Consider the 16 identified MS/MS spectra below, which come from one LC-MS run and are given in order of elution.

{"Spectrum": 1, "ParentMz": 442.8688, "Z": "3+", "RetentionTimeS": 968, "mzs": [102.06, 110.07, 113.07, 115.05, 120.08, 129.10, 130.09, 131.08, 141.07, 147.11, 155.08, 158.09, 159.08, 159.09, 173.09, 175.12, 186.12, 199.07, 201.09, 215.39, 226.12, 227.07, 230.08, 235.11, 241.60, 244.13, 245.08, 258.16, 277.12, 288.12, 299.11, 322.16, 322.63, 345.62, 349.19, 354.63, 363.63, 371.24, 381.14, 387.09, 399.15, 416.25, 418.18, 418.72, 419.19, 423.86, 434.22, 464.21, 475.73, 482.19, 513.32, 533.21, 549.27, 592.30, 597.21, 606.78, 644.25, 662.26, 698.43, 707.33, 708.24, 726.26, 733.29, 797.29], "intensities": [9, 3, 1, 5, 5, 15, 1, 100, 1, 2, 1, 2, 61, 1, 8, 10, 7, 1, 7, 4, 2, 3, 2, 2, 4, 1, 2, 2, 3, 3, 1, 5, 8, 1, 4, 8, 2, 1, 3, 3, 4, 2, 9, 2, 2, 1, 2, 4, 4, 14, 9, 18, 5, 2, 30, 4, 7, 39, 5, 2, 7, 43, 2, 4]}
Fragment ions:
115.05: b2
120.08: imm(F)
158.09: y1-NH3
175.12: y1
230.08: b3
349.19: y3
423.86: y11^3+
464.21: y4
475.73: y8^2+
549.27: y9^2+
592.30: y5
606.78: y10^2+
707.33: y6
Rank 1: GGDFDKDKDSSR
ID confidence: 90%

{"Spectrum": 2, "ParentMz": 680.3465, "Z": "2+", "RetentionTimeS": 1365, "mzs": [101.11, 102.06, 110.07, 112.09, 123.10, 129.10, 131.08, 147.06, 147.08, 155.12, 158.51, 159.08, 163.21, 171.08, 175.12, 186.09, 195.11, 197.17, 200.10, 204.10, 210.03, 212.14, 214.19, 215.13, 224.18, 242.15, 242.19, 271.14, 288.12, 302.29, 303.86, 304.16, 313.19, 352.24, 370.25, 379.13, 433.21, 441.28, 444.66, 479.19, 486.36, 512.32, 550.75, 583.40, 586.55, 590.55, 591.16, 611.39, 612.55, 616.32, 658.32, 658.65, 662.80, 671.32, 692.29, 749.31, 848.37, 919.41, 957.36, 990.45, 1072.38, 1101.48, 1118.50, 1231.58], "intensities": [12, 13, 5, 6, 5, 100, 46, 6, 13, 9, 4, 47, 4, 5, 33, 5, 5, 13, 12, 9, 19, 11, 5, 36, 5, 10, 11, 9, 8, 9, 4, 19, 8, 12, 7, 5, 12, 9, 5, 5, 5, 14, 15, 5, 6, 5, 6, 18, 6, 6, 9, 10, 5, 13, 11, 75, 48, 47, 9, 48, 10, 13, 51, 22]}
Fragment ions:
101.11: a1
102.06: imm(E)
112.09: imm(R-NH3)
175.12: y1
200.10: internal QA
214.19: a2
224.18: b2-H2O
242.15: internal IQ
242.19: b2
271.14: internal QAA
304.16: y2
313.19: internal IQA
352.24: b3-H2O
370.25: b3
433.21: y3
441.28: b4
512.32: b5
550.75: y11-H2O^2+
611.39: b6
692.29: y6
749.31: y7
848.37: y8
919.41: y9
990.45: y10
1101.48: y11-NH3
1118.50: y11
1231.58: y12
Rank 1: KIQAAVGGSDEER
ID confidence: 99%

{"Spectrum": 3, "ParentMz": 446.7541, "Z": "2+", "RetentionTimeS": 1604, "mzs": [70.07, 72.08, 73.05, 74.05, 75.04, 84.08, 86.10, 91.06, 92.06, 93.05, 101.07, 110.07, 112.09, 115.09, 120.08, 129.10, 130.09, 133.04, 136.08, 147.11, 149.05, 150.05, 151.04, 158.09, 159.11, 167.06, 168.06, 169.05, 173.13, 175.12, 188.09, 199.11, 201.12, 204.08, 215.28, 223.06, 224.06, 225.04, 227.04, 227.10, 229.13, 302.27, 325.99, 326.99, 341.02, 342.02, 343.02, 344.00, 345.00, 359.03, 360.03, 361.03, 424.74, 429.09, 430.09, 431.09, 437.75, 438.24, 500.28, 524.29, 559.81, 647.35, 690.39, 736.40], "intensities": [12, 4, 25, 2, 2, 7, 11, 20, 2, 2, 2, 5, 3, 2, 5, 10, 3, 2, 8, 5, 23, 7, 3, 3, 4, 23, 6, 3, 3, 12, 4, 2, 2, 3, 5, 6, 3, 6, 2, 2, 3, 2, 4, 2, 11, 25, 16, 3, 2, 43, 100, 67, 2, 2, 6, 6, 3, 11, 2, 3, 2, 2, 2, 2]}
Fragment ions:
86.10: imm(L/I)
112.09: imm(R-NH3)
120.08: imm(F)
158.09: y1-NH3
175.12: y1
229.13: y2-NH3
437.75: prec-H2O^2+
438.24: prec-NH3^2+
500.28: b4
647.35: b5
736.40: y6
Rank 1: RTELFAR
ID confidence: 90%

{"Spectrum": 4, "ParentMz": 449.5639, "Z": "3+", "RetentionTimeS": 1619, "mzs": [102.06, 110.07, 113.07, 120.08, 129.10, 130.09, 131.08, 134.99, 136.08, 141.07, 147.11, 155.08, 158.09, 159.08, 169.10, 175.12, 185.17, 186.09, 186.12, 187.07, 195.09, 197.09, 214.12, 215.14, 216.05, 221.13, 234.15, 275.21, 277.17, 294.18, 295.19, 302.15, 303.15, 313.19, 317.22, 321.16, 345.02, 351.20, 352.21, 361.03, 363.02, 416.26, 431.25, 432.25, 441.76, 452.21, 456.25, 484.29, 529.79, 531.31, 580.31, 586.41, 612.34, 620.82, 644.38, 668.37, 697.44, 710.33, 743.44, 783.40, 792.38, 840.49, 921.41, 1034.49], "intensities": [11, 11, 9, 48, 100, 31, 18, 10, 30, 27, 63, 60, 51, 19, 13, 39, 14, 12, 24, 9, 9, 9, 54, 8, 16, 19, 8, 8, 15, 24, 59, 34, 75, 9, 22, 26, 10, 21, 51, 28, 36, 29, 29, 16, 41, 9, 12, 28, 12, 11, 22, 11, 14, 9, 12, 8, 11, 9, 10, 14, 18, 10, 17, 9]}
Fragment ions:
102.06: imm(E)
129.10: y1-H2O
130.09: y1-NH3
147.11: y1
186.12: a2
197.09: b2-NH3
214.12: b2
275.21: y2
313.19: b3
452.21: y8-H2O^2+
612.34: b6
792.38: y7
921.41: y8
1034.49: y9
Rank 1: VNVLEGEDSEKK
ID confidence: 99%

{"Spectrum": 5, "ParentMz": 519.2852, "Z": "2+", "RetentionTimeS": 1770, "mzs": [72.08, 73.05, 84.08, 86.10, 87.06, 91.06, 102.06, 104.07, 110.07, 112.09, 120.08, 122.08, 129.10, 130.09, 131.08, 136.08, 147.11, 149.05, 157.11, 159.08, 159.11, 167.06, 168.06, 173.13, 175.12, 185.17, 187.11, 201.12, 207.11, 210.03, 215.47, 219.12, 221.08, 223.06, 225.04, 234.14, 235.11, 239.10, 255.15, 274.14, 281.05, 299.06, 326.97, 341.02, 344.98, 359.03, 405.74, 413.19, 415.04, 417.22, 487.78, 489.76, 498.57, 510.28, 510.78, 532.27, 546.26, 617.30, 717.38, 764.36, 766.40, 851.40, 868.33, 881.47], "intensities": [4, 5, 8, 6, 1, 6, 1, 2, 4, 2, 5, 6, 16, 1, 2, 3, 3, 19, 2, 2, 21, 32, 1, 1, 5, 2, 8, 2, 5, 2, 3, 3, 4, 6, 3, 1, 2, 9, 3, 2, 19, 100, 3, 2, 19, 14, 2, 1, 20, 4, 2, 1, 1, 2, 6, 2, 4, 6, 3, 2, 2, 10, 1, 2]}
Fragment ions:
87.06: imm(N)
112.09: imm(R-NH3)
120.08: imm(F)
157.11: y1-H2O
175.12: y1
255.15: y2-NH3
510.28: prec-H2O^2+
510.78: prec-NH3^2+
766.40: b7
881.47: y8
Rank 1: RPNPPGFPR
ID confidence: 90%
Another precursor seems to contribute: SVSFAEGGQR/2 at m/z 519.25, with b2 187.11, b3 274.14, y4 417.22, y5 546.26, y6 617.30, y7 764.36, y8 851.40

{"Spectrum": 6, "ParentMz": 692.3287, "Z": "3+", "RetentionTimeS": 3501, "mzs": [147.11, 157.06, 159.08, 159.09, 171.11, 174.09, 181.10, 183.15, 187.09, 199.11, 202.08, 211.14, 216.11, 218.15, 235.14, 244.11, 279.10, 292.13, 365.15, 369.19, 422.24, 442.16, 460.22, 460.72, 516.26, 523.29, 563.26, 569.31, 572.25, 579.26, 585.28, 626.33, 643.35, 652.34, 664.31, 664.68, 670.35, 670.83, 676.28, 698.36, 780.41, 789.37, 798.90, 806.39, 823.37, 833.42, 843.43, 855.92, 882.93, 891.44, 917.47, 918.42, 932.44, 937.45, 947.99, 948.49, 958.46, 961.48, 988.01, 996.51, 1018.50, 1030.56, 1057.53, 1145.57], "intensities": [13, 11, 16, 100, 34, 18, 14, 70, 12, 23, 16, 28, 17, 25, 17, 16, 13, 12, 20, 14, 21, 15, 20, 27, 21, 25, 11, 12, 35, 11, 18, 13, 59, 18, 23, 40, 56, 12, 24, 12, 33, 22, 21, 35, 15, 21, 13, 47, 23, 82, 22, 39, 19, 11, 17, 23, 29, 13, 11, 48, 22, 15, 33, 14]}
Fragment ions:
147.11: y1
174.09: a2
202.08: b2
365.15: b3
806.39: y13^2+
843.43: y7
855.92: y14^2+
937.45: y15^2+
958.46: y8
1057.53: y9
Rank 1: NSYVYDYIVDQEGRPEK
ID confidence: 90%
Another precursor seems to contribute: TPPAGVFYQGWSATPIANGSLGHDIHHPRGDAK/5 at m/z 691.75, with b2 199.11, y2 218.15, b6 523.29, y6 643.35, b7 670.35, y7 780.41, b8 833.42, y8 917.47, b9 961.48, b10 1018.50, y9 1030.56

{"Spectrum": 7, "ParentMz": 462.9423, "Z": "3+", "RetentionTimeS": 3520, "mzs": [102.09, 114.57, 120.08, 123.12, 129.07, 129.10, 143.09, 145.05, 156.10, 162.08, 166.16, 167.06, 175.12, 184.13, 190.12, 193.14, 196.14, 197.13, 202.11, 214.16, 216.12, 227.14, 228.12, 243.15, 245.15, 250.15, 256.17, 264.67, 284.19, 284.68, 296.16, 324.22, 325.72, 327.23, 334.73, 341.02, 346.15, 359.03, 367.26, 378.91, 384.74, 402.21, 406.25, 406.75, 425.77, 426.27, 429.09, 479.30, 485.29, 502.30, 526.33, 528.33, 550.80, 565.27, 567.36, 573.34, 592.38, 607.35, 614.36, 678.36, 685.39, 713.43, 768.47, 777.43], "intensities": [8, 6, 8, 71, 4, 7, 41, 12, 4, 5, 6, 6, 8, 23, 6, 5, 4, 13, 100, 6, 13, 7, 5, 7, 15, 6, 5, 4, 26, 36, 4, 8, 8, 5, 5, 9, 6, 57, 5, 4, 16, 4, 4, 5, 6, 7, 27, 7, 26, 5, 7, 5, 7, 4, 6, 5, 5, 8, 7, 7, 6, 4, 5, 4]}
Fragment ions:
175.12: y1
214.16: a2
296.16: b3-NH3
479.30: b5-H2O
502.30: y8^2+
565.27: y4
573.34: y10^2+
592.38: b6-H2O
614.36: y5-CH4SO
678.36: y5
713.43: y6-CH4SO
777.43: y6
Rank 1: QIAALLVLDKM(+15.99)R
ID confidence: 90%

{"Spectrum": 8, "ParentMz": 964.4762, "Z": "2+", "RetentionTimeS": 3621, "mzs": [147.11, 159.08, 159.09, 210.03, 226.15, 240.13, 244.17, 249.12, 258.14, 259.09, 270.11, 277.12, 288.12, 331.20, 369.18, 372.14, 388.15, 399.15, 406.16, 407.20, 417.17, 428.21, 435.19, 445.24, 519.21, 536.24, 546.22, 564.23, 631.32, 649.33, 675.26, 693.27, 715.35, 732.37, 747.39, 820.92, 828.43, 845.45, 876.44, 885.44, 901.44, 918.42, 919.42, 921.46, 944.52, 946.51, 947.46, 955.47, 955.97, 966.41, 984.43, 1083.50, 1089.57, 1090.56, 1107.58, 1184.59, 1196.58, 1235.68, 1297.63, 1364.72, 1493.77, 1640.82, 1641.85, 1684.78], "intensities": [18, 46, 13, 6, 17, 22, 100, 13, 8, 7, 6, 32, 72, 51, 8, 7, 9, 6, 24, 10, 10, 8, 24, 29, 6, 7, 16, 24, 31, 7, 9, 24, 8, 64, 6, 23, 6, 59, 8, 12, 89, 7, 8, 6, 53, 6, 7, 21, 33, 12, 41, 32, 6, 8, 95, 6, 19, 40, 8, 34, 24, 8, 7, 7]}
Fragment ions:
147.11: y1
159.08: b2
159.09: imm(W)
226.15: y2-H2O
240.13: internal EK-H2O
244.17: y2
249.12: internal EF-CO
258.14: internal EK
259.09: internal EE
270.11: b3-H2O
277.12: internal EF
288.12: b3
331.20: y3
388.15: internal EFE-H2O
406.16: internal EFE
428.21: y4-NH3
435.19: b4
445.24: y4
536.24: a5
546.22: b5-H2O
564.23: b5
631.32: y5
675.26: b6-H2O
693.27: b6
715.35: y6-NH3
732.37: y6
747.39: y12^2+
820.92: y13^2+
828.43: y7-NH3
845.45: y7
876.44: y14-H2O^2+
885.44: y14^2+
944.52: y8
955.47: prec-H2O^2+
955.97: prec-NH3^2+
966.41: b8-H2O
984.43: b8
1083.50: b9
1089.57: y9-H2O
1090.56: y9-NH3
1107.58: y9
1196.58: b10
1235.68: y10
1297.63: b11
1364.72: y11
1493.77: y12
1640.82: y13
1684.78: b14
Rank 1: SAEFEEKYVITWNSPK
ID confidence: 99%

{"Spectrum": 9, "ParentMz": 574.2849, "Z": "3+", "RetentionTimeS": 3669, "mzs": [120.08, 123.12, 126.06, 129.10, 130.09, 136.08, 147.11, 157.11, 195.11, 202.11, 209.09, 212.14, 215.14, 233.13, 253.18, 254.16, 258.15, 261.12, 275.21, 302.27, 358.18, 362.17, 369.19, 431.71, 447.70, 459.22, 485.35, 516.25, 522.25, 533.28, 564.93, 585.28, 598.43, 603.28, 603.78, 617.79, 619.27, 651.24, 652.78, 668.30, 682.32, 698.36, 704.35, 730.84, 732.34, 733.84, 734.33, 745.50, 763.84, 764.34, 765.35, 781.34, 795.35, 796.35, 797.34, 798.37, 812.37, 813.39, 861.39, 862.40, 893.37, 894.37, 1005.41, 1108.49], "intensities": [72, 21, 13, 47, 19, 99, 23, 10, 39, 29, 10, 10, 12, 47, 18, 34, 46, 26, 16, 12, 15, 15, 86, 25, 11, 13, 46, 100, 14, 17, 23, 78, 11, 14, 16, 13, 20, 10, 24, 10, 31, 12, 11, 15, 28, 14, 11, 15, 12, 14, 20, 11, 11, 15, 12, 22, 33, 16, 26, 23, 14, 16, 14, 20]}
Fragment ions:
120.08: imm(F)
129.10: y1-H2O
130.09: y1-NH3
136.08: imm(Y)
147.11: y1
275.21: y2
485.35: y4
598.43: y5
745.50: y6
Rank 1: DDKMC(+57.02)YYFLPIKK
ID confidence: 90%

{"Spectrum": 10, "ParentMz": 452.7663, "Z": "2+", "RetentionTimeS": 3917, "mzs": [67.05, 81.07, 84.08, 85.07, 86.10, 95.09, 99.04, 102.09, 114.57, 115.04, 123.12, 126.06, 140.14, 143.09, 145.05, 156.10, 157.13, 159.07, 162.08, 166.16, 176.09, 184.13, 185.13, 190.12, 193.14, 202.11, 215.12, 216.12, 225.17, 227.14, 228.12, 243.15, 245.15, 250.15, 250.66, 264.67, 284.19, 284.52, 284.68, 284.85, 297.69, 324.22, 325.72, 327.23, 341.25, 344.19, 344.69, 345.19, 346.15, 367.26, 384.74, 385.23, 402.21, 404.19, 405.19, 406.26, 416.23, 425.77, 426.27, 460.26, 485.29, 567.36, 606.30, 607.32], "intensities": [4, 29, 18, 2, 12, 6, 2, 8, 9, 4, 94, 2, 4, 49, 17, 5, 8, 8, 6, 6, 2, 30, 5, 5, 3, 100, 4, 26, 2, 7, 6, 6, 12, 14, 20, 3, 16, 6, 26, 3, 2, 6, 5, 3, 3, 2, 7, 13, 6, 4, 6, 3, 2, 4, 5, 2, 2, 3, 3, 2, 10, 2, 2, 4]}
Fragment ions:
86.10: imm(L/I)
157.13: a2
185.13: b2
460.26: y4
607.32: y5
Rank 1: ALIFDGLR
ID confidence: 90%

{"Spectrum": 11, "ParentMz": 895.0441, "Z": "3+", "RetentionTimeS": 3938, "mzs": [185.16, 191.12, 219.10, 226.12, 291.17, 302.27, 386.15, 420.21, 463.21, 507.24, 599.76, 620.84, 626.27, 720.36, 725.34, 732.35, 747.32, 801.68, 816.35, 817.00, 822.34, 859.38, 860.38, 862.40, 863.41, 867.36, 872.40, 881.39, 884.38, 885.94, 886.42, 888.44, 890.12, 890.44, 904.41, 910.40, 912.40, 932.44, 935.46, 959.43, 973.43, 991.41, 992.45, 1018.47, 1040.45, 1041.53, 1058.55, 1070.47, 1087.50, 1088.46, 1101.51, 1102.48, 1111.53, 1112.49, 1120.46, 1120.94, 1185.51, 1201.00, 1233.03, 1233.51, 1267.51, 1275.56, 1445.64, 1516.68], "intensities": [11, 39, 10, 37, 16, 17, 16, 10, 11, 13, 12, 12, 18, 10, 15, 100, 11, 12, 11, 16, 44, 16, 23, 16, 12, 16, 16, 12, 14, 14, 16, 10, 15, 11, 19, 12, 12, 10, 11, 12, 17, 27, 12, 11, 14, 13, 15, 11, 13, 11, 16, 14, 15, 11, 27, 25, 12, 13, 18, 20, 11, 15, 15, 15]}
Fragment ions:
191.12: a2
291.17: y3
386.15: internal PQC(+57.02)
420.21: y4
507.24: y5
732.35: y7
747.32: internal PQC(+57.02)VFD
822.34: y21^3+
904.41: y9
973.43: y10-H2O
1040.45: y18^2+
1088.46: y19-CH4SO^2+
1102.48: b9
1120.46: y19^2+
1233.03: y21^2+
1267.51: y12
Rank 1: AFPQC(+57.02)VFDHWQEM(+15.99)SGDPQSEGSK
ID confidence: 90%

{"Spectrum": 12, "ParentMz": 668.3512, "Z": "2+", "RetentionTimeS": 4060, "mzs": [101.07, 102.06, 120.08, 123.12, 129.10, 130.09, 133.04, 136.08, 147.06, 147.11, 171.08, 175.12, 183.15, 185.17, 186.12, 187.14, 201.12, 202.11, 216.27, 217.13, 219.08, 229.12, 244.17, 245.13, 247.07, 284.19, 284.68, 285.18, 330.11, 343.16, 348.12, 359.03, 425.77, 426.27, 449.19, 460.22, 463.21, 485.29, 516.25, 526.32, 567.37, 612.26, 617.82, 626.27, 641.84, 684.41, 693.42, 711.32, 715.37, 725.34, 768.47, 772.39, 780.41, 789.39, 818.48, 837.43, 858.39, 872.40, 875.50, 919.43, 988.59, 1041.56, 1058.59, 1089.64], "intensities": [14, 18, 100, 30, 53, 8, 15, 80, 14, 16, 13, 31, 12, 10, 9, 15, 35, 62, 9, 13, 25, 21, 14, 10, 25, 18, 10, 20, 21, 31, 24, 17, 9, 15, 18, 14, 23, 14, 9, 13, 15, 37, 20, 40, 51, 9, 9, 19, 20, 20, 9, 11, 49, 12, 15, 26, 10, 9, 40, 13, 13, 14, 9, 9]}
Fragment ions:
120.08: imm(F)
129.10: y1-H2O
130.09: y1-NH3
147.11: y1
219.08: a2
247.07: b2
330.11: b3-H2O
348.12: b3
818.48: y7
875.50: y8
988.59: y9
1089.64: y10
Rank 1: DMTLGPLDAFKK
ID confidence: 90%

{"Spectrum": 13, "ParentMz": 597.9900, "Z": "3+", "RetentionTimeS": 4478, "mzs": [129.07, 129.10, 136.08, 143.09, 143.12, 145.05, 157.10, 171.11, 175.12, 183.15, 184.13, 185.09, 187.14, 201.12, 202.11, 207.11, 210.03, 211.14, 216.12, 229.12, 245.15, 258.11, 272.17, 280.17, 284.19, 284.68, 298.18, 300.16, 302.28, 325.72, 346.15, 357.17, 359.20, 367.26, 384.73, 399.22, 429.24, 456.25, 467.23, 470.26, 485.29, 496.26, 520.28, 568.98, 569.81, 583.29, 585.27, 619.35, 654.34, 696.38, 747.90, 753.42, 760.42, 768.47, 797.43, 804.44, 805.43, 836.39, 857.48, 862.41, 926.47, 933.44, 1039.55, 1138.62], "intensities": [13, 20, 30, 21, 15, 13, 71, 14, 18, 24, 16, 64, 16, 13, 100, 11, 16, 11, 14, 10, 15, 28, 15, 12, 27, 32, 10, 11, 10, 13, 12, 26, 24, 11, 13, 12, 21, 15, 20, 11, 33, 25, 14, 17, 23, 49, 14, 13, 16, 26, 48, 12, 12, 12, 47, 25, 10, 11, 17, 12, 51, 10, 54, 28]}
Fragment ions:
129.07: internal GA
143.12: internal LG-CO
157.10: a2
171.11: internal LG
175.12: y1
183.15: internal PL-CO
185.09: b2
201.12: internal LS
211.14: internal PL
229.12: internal EV
258.11: internal GAE
272.17: y2
280.17: b3-H2O
298.18: b3
300.16: internal AEV
357.17: internal GAEV
359.20: y3
399.22: y7^2+
496.26: y4
520.28: y9^2+
568.98: y16^3+
569.81: y10^2+
583.29: y5
619.35: y11^2+
654.34: b7
696.38: y6
747.90: y14^2+
753.42: b8
797.43: y7
804.44: y15^2+
926.47: y8
1039.55: y9
1138.62: y10
Rank 1: SPLGAEVVLETLSHSPR
ID confidence: 99%

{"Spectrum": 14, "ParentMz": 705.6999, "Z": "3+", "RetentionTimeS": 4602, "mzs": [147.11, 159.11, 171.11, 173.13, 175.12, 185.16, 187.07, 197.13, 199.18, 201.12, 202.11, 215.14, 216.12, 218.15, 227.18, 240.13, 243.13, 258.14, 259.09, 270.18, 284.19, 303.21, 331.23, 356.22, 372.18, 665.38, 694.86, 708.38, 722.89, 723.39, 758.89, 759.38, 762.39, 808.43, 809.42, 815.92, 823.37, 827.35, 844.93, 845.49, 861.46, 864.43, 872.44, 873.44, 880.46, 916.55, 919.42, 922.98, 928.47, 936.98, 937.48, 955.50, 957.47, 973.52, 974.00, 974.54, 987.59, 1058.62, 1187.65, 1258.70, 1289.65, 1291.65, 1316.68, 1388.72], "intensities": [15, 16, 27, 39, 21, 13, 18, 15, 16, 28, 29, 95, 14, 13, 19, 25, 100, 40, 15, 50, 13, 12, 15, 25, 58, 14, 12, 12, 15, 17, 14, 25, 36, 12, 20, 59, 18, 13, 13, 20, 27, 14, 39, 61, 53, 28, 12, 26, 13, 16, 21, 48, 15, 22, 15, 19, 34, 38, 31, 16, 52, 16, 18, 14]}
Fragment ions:
147.11: y1
201.12: y2-NH3
215.14: a2
218.15: y2
243.13: b2
331.23: y3
372.18: b3
665.38: y14^2+
722.89: y15^2+
723.39: y15^2+ iso1
815.92: y17^2+
916.55: y9
928.47: y19-NH3^2+
936.98: y19^2+
937.48: y19^2+ iso1
987.59: y10
1058.62: y11
1187.65: y12
1258.70: y13
Rank 1: LEELGEDAAEAAASLKADLAK
ID confidence: 99%

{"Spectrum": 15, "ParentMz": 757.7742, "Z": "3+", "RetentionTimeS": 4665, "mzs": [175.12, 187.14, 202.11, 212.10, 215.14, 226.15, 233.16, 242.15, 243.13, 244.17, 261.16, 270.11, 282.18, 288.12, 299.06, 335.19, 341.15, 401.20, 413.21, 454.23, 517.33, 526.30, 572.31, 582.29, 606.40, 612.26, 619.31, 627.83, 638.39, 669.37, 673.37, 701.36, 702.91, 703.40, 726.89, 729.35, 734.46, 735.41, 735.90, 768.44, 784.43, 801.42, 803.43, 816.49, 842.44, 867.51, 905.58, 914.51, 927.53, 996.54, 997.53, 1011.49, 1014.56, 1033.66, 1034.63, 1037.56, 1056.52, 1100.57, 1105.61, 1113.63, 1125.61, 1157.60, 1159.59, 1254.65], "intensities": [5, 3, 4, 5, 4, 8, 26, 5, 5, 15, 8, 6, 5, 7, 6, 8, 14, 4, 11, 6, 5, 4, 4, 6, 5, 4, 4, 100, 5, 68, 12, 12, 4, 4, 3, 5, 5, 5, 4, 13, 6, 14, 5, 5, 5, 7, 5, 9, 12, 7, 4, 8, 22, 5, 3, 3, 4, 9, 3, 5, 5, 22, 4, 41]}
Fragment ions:
175.12: y1
282.18: b3-H2O
335.19: y7^2+
517.33: b10^2+
572.31: y6
606.40: internal PKPLGI
638.39: b12^2+
669.37: y7
702.91: b13^2+
768.44: y8
867.51: y9
905.58: b9
996.54: y10
Rank 1: VSLPKPLGIQLEEVVPGSPGVR
ID confidence: 90%

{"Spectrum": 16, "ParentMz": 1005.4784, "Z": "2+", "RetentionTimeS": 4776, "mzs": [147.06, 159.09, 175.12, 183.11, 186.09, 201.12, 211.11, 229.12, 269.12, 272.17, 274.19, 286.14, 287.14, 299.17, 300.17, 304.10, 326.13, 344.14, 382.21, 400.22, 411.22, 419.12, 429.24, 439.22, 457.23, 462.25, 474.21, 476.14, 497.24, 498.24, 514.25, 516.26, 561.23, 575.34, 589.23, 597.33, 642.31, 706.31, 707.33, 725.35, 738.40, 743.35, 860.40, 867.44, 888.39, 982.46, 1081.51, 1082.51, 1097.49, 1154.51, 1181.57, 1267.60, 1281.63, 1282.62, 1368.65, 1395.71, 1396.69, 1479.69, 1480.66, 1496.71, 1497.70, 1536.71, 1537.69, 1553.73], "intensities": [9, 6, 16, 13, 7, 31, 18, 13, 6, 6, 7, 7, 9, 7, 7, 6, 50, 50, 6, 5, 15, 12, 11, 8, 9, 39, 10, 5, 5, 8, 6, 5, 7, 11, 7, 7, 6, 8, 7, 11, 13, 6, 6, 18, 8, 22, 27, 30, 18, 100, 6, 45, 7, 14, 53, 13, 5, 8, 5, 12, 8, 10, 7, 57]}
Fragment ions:
175.12: y1
186.09: internal GQ
201.12: a2
211.11: b2-H2O
229.12: b2
269.12: internal GQT-H2O
274.19: y2
286.14: internal DIG
287.14: internal GQT
299.17: internal IGQ
326.13: b3-H2O
344.14: b3
400.22: internal IGQT
429.24: a4
439.22: b4-H2O
457.23: b4
462.25: y4
514.25: b5
575.34: y5
642.31: b6
725.35: b7-H2O
738.40: y6
743.35: b7
867.44: y7
982.46: y8
1097.49: y9
1154.51: y10
1267.60: y11
1368.65: y12
1479.69: y13-NH3
1496.71: y13
1536.71: y14-NH3
1553.73: y14
Rank 1: EVDIGQTLGDDEYIGMVR
ID confidence: 99%

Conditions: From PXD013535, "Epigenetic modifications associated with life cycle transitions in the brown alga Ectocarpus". Organism: Ectocarpus siliculosus. Conditions of this sample: strain: Ec32; material: histones from isolated nuclei; extract: acid-extracted histones, SDS-PAGE gel band, protease digest. The proteins were cleaved with trypsin. Instrument used: Q Exactive HF-X. Fragmentation used: HCD.